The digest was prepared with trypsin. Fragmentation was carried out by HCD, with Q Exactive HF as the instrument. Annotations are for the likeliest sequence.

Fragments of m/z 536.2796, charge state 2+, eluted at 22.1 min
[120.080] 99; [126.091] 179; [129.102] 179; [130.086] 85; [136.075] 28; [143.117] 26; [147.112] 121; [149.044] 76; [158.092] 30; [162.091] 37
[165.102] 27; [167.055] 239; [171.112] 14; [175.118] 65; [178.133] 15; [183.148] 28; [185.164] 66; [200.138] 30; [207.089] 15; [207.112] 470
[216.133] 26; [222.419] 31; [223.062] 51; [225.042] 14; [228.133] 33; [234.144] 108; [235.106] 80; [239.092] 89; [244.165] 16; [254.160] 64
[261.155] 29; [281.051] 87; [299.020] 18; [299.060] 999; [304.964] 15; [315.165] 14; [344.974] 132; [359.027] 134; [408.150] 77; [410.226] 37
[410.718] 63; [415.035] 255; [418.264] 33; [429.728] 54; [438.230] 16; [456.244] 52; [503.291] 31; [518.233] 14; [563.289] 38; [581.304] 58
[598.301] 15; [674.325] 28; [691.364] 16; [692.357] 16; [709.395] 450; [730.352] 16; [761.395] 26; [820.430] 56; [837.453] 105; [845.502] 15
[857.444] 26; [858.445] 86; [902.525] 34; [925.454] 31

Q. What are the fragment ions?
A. {"y(1)": 147.112, "y(4)": 456.244, "y(6)": 709.395, "y(7)": 837.453, "b(2)": 235.106, "b(8)": 925.454, "y(1)-H2O": 129.102, "y(1)-NH3": 130.086, "y(4)-H2O": 438.230, "y(7)-NH3": 820.430, "y(7)-H2O 2+": 410.226, "y(7)-NH3 2+": 410.718, "b(5)-H2O": 598.301, "a(2)": 207.112, "internal-PRPPD": 563.289, "immonium F": 120.080}

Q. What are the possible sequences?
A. SFQPRPPDK [99%]